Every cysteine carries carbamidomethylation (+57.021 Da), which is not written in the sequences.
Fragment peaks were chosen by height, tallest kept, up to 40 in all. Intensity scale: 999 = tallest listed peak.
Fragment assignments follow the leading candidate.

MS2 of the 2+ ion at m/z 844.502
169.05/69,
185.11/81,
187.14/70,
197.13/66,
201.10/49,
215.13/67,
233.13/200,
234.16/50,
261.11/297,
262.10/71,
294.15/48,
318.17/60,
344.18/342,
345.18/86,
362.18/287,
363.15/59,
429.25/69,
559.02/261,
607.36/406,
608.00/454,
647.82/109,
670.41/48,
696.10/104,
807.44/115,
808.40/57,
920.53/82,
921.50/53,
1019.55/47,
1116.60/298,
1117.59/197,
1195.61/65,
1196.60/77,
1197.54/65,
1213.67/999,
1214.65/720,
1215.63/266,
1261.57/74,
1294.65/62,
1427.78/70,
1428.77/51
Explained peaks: y(1) (185.11), y(3) (429.25), y(5) (670.41), y(6) (807.44), y(7) (920.53), y(8) (1019.55), y(9) (1116.60), y(9)^2 (559.02), y(10) (1213.67), y(10)^2 (607.36), y(12) (1427.78), b(2) (261.11), b(3) (362.18), y(10)-18 (1195.61), y(10)-17 (1196.60), b(3)-18 (344.18), a(2) (233.13), b(3) M+1 (363.15), y(6) M+1 (808.40), y(7) M+1 (921.50), y(9) M+1 (1117.59), y(10)-17 M+1 (1197.54), y(10) M+1 (1214.65), y(12) M+1 (1428.77)
Peptide call: FLTLPPVLHLQLMR[Label:13C(6)15N(4)]
How sure: 99%
Other contenders: n/a
Modified residues: a heavy SILAC label on R14 | Matched intensity: 74% | Bond coverage: 10 of 13 | Source protein: Ubiquitin carboxyl-terminal hydrolase 7 (USP7, Q93009) | Residues: 395-408 | Stretches of unproven order: F1-L2, L10-Q11, L12-M13

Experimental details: Species: Homo sapiens. Instrument = Orbitrap Fusion. Low-resolution MS/MS; allow 0.5 m/z on fragment masses.